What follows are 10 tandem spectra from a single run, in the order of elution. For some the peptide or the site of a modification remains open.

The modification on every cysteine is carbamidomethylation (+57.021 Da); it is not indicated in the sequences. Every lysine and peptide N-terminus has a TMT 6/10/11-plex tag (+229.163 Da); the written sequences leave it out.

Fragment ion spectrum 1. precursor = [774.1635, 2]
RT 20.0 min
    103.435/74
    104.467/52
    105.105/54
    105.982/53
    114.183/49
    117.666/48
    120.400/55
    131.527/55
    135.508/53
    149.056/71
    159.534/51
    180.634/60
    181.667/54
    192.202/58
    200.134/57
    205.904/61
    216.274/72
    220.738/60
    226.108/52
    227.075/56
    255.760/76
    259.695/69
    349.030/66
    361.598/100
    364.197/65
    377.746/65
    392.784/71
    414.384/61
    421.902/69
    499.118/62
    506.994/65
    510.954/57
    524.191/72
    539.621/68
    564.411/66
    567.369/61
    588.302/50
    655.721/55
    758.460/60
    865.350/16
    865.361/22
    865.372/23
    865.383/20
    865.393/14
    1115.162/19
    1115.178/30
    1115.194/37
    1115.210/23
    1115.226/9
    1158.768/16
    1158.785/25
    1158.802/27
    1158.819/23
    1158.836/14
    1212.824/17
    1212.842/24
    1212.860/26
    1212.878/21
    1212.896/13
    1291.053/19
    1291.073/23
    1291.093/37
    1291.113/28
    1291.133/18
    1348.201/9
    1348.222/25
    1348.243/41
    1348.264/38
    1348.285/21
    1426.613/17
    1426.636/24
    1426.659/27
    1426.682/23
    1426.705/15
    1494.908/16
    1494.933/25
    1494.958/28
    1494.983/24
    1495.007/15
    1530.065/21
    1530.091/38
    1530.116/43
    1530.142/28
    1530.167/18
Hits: no confident match

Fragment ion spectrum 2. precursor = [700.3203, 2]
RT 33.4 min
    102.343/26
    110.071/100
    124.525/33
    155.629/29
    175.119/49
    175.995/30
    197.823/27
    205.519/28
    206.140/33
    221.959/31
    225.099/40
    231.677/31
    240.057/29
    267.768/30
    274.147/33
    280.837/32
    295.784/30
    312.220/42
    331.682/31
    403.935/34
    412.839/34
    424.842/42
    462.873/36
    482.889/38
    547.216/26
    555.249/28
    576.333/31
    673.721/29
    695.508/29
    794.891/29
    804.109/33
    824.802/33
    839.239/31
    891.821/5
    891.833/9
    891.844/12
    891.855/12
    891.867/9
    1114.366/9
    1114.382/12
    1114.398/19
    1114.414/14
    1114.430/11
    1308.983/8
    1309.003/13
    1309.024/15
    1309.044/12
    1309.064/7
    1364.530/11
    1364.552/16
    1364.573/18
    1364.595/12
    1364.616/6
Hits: no confident match

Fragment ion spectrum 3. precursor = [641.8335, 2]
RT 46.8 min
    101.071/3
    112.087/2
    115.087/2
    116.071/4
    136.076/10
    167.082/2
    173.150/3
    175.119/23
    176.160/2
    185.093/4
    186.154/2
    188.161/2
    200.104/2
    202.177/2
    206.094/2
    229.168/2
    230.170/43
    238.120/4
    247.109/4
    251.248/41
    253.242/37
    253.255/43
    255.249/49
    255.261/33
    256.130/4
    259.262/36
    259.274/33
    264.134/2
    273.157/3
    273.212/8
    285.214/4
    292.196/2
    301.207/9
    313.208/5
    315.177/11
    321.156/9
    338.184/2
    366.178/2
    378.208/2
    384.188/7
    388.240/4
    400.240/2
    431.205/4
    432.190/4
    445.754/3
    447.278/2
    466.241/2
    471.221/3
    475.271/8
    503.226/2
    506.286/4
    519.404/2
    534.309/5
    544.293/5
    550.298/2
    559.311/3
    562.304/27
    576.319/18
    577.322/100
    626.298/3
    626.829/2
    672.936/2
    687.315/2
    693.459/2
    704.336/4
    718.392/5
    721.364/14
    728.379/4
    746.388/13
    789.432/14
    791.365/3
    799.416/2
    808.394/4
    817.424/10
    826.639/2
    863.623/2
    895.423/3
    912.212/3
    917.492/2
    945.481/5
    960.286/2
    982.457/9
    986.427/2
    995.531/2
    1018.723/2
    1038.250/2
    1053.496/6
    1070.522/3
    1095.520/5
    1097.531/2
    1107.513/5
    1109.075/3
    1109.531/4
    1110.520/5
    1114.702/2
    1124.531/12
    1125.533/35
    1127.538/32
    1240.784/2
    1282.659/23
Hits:
1. ASSSPSAQYR (firm)
Identified fragments: intact tag (230.17), b4 (562.30), prec (1282.66), y1 (175.12), a7 (789.43), y6 (721.36), b6 (746.39), Y immonium (136.08), b7 (817.42), y9 (982.46), b1 (301.21), y2-NH3 (321.16), a1 (273.21), b3 (475.27), b4-H2O (544.29), a6 (718.39), a4 (534.31), b8 (945.48), b6-H2O (728.38), b2 (388.24), y6-NH3 (704.34), y7 (808.39), y8 (895.42), y7-NH3 (791.37), Q immonium (101.07), a3 (447.28), y2 (338.18), b7-H2O (799.42), R-NH3 immonium (112.09), a8 (917.49), y3 (466.24)

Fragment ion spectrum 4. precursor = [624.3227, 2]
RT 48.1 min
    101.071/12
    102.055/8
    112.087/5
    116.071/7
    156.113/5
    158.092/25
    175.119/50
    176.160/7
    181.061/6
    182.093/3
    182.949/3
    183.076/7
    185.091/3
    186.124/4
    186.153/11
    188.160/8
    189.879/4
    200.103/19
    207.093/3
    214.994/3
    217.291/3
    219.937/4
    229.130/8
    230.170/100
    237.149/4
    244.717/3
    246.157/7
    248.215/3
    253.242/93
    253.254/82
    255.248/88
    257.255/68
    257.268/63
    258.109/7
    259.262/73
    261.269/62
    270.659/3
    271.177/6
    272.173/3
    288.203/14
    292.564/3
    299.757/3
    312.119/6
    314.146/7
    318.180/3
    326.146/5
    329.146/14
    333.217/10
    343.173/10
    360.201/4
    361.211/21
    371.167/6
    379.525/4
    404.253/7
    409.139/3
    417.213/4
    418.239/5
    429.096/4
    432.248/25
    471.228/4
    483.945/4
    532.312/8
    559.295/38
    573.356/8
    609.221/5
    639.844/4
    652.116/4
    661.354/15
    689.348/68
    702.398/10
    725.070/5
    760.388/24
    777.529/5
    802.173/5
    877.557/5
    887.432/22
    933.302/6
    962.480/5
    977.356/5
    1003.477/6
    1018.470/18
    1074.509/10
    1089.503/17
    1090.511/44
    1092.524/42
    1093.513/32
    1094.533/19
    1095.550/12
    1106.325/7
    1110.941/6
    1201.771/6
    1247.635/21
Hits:
1. MAQEAQNAR (good)
Identified fragments: intact tag (230.17), b4 (689.35), y1 (175.12), y5 (559.30), b2 (432.25), y1-NH3 (158.09), b5 (760.39), y8 (887.43), b1 (361.21), prec (1247.64), a4 (661.35), internal-AQE (329.15), Q immonium (101.07), a1 (333.22), y3-NH3 (343.17), E immonium (102.06), a3 (532.31), y2-NH3 (229.13), y2 (246.16), internal-AQN (314.15), a2 (404.25), R-NH3 immonium (112.09), y4-NH3 (471.23), y3 (360.20)

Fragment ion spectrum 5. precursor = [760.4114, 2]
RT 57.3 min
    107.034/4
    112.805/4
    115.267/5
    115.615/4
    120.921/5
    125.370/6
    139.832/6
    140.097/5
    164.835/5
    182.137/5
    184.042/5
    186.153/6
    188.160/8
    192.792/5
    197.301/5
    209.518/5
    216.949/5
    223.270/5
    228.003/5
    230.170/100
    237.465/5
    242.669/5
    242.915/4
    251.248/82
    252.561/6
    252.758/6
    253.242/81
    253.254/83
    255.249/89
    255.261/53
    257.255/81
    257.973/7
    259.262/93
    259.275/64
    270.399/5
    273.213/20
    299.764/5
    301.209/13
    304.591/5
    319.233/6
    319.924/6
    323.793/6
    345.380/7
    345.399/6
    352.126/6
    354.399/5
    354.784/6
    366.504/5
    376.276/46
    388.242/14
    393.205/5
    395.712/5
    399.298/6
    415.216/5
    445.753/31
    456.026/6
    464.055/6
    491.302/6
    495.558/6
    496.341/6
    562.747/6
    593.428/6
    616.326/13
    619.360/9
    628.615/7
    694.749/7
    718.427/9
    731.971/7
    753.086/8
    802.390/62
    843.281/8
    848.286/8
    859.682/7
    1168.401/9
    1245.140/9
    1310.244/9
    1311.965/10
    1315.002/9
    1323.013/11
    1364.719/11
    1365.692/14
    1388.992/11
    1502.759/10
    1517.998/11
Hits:
1. ASGGNADVQDK (good)
Identified fragments: intact tag (230.17), b7 (802.39), y1 (376.28), a1 (273.21), b2 (388.24), b1 (301.21), b5 (616.33), y4 (718.43), y3 (619.36), y2 (491.30)

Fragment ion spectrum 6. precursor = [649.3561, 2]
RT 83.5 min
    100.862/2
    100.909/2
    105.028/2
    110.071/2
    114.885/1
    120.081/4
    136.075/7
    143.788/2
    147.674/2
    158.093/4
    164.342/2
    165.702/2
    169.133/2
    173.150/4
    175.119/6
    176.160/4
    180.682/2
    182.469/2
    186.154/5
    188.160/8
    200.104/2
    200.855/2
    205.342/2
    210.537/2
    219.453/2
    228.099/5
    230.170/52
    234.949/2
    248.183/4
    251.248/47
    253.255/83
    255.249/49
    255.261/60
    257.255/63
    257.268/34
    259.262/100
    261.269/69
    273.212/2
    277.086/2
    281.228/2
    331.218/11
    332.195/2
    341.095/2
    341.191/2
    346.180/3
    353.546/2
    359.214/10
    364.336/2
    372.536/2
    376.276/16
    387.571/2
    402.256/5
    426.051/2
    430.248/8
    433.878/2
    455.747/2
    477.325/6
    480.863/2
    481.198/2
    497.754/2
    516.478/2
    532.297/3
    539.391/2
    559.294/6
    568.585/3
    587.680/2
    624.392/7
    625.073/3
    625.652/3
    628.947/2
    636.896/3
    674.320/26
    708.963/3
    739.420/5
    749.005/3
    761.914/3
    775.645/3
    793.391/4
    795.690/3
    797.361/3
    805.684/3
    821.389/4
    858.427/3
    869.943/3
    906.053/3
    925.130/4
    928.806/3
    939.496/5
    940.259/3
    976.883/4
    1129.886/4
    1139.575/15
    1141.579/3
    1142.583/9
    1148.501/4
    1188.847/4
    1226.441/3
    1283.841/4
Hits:
1. EAEDFTK (good)
Identified fragments: intact tag (230.17), b4 (674.32), y1 (376.28), a1 (331.22), b1 (359.21), b2 (430.25), y3 (624.39), y2 (477.33), b3 (559.29), a2 (402.26), y4 (739.42), y6 (939.50), a5 (793.39), b5 (821.39), F immonium (120.08)

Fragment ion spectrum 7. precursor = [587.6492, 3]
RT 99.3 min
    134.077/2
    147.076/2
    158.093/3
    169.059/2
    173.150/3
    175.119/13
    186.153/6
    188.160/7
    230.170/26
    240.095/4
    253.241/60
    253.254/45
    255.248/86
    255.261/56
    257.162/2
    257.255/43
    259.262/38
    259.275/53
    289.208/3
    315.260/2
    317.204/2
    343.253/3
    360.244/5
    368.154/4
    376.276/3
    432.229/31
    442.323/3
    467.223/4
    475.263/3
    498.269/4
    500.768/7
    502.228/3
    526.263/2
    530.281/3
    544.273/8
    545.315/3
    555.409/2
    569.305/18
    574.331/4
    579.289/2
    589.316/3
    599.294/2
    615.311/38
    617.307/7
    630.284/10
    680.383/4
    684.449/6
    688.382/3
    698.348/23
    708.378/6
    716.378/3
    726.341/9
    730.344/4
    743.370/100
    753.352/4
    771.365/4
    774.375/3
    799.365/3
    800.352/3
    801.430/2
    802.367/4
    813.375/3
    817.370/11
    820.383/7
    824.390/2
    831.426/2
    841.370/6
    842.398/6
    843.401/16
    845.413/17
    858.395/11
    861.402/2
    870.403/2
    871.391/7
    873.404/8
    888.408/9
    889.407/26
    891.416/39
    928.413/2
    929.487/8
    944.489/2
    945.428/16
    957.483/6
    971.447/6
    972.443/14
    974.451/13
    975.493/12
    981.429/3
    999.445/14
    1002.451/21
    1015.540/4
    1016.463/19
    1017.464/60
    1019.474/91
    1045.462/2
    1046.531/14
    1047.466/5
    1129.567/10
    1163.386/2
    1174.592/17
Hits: none found

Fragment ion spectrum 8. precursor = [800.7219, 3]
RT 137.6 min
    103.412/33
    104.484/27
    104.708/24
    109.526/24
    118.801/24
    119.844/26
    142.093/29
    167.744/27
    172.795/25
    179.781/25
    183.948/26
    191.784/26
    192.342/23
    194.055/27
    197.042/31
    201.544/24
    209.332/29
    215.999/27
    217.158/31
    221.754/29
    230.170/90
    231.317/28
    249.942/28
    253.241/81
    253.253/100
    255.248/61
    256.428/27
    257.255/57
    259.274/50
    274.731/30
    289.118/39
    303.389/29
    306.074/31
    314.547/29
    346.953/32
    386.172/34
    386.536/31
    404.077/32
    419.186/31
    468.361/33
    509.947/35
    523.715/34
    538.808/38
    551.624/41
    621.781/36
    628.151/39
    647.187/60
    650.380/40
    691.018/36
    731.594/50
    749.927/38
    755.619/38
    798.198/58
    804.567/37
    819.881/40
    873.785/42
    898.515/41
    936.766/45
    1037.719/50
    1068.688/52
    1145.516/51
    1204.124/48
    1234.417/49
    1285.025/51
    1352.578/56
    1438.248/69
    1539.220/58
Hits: unassigned

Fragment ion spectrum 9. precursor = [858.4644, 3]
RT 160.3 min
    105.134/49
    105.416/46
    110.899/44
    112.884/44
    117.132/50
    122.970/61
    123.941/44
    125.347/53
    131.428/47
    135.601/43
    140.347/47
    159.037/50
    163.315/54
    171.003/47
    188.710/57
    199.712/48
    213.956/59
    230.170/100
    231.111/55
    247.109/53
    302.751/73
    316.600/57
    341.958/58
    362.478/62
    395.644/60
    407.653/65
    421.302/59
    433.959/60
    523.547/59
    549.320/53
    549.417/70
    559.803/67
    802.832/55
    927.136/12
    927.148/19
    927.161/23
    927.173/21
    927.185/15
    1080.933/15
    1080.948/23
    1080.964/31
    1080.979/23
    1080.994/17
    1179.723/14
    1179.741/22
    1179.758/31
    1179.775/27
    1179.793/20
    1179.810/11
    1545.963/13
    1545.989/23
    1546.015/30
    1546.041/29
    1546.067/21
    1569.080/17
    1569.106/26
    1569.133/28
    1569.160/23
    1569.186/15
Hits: not identified

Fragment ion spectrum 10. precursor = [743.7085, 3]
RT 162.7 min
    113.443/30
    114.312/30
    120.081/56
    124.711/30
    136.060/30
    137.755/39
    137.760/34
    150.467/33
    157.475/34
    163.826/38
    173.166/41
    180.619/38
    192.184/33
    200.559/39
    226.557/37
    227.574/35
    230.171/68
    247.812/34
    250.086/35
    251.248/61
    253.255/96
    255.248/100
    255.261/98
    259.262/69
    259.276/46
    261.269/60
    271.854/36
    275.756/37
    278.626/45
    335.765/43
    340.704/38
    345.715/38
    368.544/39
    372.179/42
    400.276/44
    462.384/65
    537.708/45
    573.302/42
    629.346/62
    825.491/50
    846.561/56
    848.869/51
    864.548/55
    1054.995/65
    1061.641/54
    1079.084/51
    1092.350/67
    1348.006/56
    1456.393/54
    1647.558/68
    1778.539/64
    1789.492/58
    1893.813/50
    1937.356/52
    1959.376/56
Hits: unassigned

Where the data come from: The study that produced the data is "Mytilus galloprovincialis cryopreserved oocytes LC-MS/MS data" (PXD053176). Sample species: Mytilus galloprovincialis. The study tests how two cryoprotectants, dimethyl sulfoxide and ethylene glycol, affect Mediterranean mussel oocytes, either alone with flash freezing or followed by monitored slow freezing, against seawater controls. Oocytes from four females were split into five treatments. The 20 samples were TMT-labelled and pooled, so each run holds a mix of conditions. Sample conditions: material: oocytes; multiplexed conditions: seawater control, DMSO 1.5 M, ethylene glycol 1.5 M, each cryoprotectant with flash freezing or monitored slow freezing; fraction: 2. Peptides were generated by digestion with trypsin. These spectra were measured on LTQ Orbitrap Elite.